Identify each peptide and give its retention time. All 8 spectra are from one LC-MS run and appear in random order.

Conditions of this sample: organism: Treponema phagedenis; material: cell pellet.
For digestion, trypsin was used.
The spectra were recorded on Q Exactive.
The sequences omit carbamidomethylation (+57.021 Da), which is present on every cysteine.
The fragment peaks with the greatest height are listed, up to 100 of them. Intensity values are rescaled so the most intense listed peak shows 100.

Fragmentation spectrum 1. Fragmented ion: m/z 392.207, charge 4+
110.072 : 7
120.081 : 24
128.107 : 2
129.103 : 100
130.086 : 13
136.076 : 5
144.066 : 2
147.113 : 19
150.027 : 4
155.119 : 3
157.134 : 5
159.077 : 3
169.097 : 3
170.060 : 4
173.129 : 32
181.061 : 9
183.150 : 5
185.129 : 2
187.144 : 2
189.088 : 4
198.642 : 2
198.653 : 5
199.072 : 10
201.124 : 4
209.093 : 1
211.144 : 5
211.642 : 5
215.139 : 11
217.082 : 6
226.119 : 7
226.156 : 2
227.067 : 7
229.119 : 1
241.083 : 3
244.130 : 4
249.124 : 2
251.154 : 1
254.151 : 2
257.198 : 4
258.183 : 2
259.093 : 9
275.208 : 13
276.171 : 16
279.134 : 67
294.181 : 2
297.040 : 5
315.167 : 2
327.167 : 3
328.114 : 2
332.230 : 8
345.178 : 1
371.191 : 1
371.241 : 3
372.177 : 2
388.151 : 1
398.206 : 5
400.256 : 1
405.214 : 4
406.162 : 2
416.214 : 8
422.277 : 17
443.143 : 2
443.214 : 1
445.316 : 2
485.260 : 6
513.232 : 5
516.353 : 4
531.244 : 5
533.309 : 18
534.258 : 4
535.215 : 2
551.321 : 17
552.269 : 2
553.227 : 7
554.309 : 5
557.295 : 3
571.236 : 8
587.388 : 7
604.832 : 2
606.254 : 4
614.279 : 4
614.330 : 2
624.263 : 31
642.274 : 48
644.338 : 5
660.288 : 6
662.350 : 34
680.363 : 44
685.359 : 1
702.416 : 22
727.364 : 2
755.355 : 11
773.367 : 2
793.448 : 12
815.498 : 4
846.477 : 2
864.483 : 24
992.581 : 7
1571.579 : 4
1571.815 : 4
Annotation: 120.081 is immonium F; 129.103 is y1-H2O+; 130.086 is y1-NH3+; 147.113 is y1+; 211.642 is y3++; 215.139 is a2+; 257.198 is y2-H2O+; 258.183 is y2-NH3+; 275.208 is y2+; 315.167 is internal DKA; 327.167 is internal TDK-H2O; 345.178 is internal TDK; 372.177 is internal IEE; 388.151 is internal EEF-H2O; 405.214 is internal EFK; 406.162 is internal EEF; 416.214 is internal TDKA; 422.277 is y3+; 443.214 is internal AIEE; 533.309 is y4-H2O+; 534.258 is internal EEFK; 551.321 is y4+; 554.309 is y9++; 604.832 is y10++; 662.350 is y11++; 680.363 is y5+; 755.355 is b7-H2O+; 773.367 is b7+; 793.448 is y6+; 846.477 is y7-H2O+; 864.483 is y7+; 992.581 is y8+
Possible identities:
1. IEDTDKAIEEFKK (prob. 0.99)
Retention time: 33.8 min

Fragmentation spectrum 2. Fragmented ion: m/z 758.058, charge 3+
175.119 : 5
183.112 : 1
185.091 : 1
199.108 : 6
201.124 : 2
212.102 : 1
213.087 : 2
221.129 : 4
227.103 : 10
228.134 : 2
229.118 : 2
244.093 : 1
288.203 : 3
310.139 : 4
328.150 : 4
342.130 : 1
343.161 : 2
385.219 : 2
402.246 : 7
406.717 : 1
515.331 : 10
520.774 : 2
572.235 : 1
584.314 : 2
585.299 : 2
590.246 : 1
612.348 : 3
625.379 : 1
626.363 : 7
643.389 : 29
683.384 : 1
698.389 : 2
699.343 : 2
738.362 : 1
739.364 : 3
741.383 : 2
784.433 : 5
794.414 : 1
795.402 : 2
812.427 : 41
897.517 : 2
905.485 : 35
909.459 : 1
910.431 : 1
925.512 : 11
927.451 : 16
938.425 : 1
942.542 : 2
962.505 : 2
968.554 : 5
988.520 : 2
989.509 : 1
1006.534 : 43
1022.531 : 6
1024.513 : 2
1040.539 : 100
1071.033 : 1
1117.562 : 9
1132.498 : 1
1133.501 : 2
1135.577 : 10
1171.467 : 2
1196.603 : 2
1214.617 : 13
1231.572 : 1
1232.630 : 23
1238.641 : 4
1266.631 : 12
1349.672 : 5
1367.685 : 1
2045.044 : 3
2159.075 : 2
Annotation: 175.119 is y1+; 185.091 is internal DP-CO; 199.108 is internal PE-CO; 201.124 is a2+; 213.087 is internal DP; 227.103 is internal PE; 228.134 is internal NL; 229.118 is b2+; 244.093 is internal DQ; 288.203 is y2+; 310.139 is internal PET-H2O; 328.150 is internal PET; 342.130 is internal DPE; 343.161 is b3+; 385.219 is y3-NH3+; 402.246 is y3+; 406.717 is b7++; 515.331 is y4+; 520.774 is b9++; 590.246 is internal PETFD; 612.348 is b5+; 626.363 is y5-NH3+; 643.389 is y5+; 683.384 is b6+; 741.383 is y6-NH3+; 784.433 is a7+; 794.414 is b7-H2O+; 795.402 is y13++; 812.427 is b7+; 897.517 is a8+; 905.485 is y7+; 925.512 is b8+; 927.451 is b16-NH3++; 988.520 is y8-H2O+; 989.509 is y8-NH3+; 1006.534 is y8+; 1022.531 is y17++; 1040.539 is b9+; 1071.033 is y18-H2O++; 1117.562 is y9-H2O+; 1135.577 is y9+; 1214.617 is y10-H2O+; 1232.630 is y10+; 1238.641 is a11+; 1266.631 is b11+; 1349.672 is b12-H2O+; 1367.685 is b12+; 2159.075 is y18+
Possible identities:
1. IDNLRAEIDPETFDQLNIR (prob. 0.99)
Retention time: 61.6 min

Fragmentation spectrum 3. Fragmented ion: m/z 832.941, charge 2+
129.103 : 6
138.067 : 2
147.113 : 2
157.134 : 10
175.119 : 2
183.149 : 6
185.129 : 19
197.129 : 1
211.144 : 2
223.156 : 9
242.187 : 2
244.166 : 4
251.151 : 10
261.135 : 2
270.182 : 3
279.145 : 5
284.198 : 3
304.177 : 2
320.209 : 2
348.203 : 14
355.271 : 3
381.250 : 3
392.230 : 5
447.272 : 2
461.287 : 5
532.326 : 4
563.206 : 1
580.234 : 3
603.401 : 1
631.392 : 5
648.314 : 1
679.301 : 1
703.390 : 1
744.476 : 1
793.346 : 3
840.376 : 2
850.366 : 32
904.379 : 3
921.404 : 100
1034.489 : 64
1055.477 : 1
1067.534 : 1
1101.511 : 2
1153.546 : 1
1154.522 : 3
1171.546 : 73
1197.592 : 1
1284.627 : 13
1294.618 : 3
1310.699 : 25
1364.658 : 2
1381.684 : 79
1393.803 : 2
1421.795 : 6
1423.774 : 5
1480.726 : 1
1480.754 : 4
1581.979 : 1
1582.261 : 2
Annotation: 157.134 is a2+; 175.119 is y1+; 183.149 is internal PI-CO; 185.129 is b2+; 197.129 is internal VP; 211.144 is internal PI; 223.156 is internal IH-CO; 251.151 is internal IH; 284.198 is b3+; 348.203 is internal PIH; 381.250 is b4+; 447.272 is internal VPIH; 461.287 is internal PIHI; 532.326 is internal PIHIA; 563.206 is y4-NH3+; 580.234 is y4+; 603.401 is a6+; 631.392 is b6+; 679.301 is y5+; 744.476 is b7+; 793.346 is y6+; 850.366 is y7+; 904.379 is y8-NH3+; 921.404 is y8+; 1034.489 is y9+; 1154.522 is y10-NH3+; 1171.546 is y10+; 1284.627 is y11+; 1364.658 is y12-NH3+; 1381.684 is y12+; 1480.754 is y13+
Possible identities:
1. AIVPIHIAGNVCNMR (prob. 0.99)
Retention time: 47.0 min

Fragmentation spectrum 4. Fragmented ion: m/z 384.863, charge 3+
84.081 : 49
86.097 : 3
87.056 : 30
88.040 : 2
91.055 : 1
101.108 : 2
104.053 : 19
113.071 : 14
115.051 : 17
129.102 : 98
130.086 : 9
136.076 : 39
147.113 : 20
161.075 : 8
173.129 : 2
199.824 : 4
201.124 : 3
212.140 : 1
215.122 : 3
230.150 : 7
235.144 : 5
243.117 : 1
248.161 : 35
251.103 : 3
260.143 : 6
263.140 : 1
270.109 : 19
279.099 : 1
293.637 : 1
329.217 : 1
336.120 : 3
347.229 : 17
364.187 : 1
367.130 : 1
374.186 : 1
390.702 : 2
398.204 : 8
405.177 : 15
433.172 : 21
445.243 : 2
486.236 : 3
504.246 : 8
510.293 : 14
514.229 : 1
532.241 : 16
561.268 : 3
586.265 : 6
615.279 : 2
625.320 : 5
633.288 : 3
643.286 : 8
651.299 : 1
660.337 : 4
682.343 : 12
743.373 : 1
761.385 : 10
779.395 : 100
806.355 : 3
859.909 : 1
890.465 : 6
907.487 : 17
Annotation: 84.081 is immonium K-NH3; 87.056 is a2+; 88.040 is immonium D; 101.108 is immonium K; 104.053 is immonium M; 115.051 is b2+; 129.102 is y1-H2O+; 130.086 is y1-NH3+; 136.076 is immonium Y; 147.113 is y1+; 173.129 is internal VT-CO; 201.124 is internal VT; 230.150 is y2-H2O+; 235.144 is internal YV-CO; 248.161 is y2+; 251.103 is internal DY-CO; 260.143 is internal MK; 263.140 is internal YV; 270.109 is internal PGD; 279.099 is internal DY; 329.217 is y3-H2O+; 336.120 is internal GDY; 347.229 is y3+; 364.187 is internal YVT; 374.186 is b4+; 398.204 is internal KPGD; 433.172 is internal PGDY; 445.243 is y8-H2O++; 510.293 is y4+; 532.241 is internal PGDYV; 625.320 is y5+; 633.288 is internal PGDYVT; 643.286 is b7+; 682.343 is y6+; 761.385 is y7-H2O+; 779.395 is y7+; 806.355 is b8+; 890.465 is y8-NH3+; 907.487 is y8+
Possible identities:
1. GGMKPGDYVTK (prob. 0.99)
Retention time: 25.5 min

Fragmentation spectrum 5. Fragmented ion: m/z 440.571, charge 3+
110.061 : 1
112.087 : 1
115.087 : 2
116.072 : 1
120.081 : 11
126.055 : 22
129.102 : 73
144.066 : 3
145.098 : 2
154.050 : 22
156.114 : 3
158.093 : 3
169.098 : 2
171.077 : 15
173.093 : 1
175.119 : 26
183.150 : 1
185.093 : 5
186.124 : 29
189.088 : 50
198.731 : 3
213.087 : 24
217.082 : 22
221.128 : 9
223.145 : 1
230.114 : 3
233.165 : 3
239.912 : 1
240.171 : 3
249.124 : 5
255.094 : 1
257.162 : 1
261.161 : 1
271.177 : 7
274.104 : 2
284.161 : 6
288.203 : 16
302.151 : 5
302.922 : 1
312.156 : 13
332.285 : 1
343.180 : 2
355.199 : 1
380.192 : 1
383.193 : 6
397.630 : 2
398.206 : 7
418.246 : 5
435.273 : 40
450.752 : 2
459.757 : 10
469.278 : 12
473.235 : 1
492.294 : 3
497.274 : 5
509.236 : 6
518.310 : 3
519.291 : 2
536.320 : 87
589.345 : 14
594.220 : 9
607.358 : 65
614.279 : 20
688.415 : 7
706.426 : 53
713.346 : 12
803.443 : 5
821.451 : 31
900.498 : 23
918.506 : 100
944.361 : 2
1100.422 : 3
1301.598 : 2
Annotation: 112.087 is immonium R-NH3; 120.081 is immonium F; 145.098 is internal AT-CO; 158.093 is y1-NH3+; 173.093 is internal AT; 175.119 is y1+; 185.093 is internal PD-CO; 186.124 is internal GK; 189.088 is a2+; 213.087 is internal PD; 217.082 is b2+; 221.128 is internal TF-CO; 233.165 is internal FL-CO; 249.124 is internal TF; 261.161 is internal FL; 271.177 is y2-NH3+; 274.104 is b3+; 288.203 is y2+; 312.156 is internal PDV; 383.193 is internal PDVA; 398.206 is internal GKPD; 418.246 is y3-NH3+; 435.273 is y3+; 450.752 is y8-H2O++; 459.757 is y8++; 518.310 is y4-H2O+; 519.291 is y4-NH3+; 536.320 is y4+; 589.345 is y5-H2O+; 607.358 is y5+; 614.279 is b6+; 688.415 is y6-H2O+; 706.426 is y6+; 713.346 is b7+; 803.443 is y7-H2O+; 821.451 is y7+; 900.498 is y8-H2O+; 918.506 is y8+
Possible identities:
1. SEGKPDVATFLR (prob. 0.99)
Retention time: 41.9 min

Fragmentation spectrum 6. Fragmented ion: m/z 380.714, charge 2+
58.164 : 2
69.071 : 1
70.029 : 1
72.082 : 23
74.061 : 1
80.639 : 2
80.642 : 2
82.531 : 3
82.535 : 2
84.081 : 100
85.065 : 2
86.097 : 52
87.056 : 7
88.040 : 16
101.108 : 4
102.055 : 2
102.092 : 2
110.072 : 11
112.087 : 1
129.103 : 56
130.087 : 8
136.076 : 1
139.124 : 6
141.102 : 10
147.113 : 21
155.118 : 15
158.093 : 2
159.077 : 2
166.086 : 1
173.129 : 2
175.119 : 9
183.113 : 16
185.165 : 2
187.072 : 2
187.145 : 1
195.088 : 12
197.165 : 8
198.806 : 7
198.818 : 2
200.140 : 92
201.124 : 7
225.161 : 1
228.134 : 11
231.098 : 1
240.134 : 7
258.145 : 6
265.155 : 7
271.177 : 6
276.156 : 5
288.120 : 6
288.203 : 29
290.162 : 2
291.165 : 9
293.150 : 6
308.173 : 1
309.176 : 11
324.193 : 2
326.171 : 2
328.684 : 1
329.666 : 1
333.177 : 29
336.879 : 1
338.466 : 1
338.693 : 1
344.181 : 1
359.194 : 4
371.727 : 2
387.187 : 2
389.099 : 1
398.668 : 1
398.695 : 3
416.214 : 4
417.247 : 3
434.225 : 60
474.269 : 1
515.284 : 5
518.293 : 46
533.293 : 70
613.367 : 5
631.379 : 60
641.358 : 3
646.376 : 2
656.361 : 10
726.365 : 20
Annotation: 72.082 is immonium V; 74.061 is immonium T; 84.081 is immonium K-NH3; 86.097 is immonium L/I; 87.056 is a1+; 101.108 is immonium K; 102.055 is immonium E; 129.103 is y1-H2O+; 130.087 is y1-NH3+; 147.113 is y1+; 159.077 is internal TG; 173.129 is internal VT-CO; 183.113 is internal VT-H2O; 187.072 is internal GE; 200.140 is a2+; 201.124 is internal VT; 228.134 is b2+; 258.145 is y2-H2O+; 276.156 is y2+; 288.120 is internal TGE; 333.177 is y3+; 387.187 is internal VTGE; 416.214 is y4-H2O+; 434.225 is y4+; 515.284 is y5-H2O+; 533.293 is y5+; 646.376 is y6+
Possible identities:
1. NIVTGEK (prob. 0.99)
Retention time: 19.8 min

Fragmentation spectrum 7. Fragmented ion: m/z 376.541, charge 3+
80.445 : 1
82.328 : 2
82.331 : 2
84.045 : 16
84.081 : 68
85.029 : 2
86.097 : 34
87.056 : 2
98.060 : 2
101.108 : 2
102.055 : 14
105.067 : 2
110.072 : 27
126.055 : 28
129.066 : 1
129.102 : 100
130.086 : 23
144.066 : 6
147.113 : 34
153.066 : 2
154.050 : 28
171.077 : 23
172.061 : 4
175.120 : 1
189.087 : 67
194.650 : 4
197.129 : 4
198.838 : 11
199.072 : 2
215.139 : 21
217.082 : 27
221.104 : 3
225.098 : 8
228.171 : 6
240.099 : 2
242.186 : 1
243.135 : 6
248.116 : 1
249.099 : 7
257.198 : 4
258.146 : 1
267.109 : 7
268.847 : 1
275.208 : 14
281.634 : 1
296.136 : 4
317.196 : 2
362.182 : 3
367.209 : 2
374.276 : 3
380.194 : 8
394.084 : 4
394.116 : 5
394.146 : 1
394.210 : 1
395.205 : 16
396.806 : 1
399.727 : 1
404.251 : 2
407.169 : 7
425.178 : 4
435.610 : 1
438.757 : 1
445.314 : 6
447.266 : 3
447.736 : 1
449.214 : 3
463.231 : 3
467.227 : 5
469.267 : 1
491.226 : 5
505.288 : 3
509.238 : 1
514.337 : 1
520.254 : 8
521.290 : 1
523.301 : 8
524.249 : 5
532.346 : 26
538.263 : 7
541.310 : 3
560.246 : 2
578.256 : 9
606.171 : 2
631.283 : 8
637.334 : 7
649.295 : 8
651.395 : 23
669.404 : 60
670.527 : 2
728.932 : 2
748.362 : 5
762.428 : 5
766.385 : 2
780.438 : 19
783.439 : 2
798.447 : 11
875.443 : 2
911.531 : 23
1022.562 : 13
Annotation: 84.045 is immonium E-H2O; 84.081 is immonium K-NH3; 86.097 is immonium L/I; 101.108 is immonium K; 102.055 is immonium E; 110.072 is immonium H; 129.102 is y1-H2O+; 130.086 is y1-NH3+; 147.113 is y1+; 189.087 is a2+; 199.072 is b2-H2O+; 215.139 is internal EL-CO; 217.082 is b2+; 225.098 is internal HS; 228.171 is internal VK; 243.135 is internal EL; 249.099 is internal EH-H2O; 257.198 is y2-H2O+; 258.146 is internal SAV; 267.109 is internal EH; 275.208 is y2+; 296.136 is internal HSA; 362.182 is internal LEH-H2O; 374.276 is y3+; 380.194 is internal LEH; 395.205 is internal HSAV; 399.727 is y7++; 425.178 is internal EHSA; 445.314 is y4+; 447.266 is y8-H2O++; 467.227 is internal LEHS; 509.238 is internal ELEH; 514.337 is y5-H2O+; 532.346 is y5+; 578.256 is b5-H2O+; 651.395 is y6-H2O+; 669.404 is y6+; 780.438 is y7-H2O+; 798.447 is y7+; 911.531 is y8+; 1022.562 is y9-H2O+
Possible identities:
1. SELEHSAVKK (prob. 0.99)
Retention time: 13.9 min

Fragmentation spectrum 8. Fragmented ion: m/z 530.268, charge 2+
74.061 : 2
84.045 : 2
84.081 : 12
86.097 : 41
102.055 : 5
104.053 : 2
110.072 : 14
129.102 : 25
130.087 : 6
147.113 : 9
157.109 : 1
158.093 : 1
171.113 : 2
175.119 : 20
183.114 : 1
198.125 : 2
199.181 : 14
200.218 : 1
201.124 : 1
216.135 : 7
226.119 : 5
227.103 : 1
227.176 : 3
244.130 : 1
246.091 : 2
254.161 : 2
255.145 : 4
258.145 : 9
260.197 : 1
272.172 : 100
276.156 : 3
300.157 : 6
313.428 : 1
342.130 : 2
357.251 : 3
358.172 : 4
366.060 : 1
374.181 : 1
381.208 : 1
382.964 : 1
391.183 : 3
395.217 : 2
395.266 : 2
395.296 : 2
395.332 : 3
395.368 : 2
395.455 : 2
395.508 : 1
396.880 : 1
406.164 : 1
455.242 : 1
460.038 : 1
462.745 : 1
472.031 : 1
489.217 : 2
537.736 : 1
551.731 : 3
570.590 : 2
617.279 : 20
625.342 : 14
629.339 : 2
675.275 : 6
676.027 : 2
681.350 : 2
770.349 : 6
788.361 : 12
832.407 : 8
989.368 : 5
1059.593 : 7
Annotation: 84.045 is immonium E-H2O; 84.081 is immonium K-NH3; 86.097 is immonium L/I; 102.055 is immonium E; 104.053 is immonium M; 157.109 is y1-H2O+; 158.093 is y1-NH3+; 171.113 is b2+; 175.119 is y1+; 216.135 is internal KD-CO; 244.130 is internal KD; 246.091 is internal MN; 254.161 is y2-H2O+; 255.145 is y2-NH3+; 272.172 is y2+; 300.157 is b3+; 358.172 is internal NKD; 489.217 is internal MNKD; 629.339 is y5+; 770.349 is b7-H2O+; 788.361 is b7+
Possible identities:
1. IGEMNKDPR (prob. 0.95)
Retention time: 18.9 min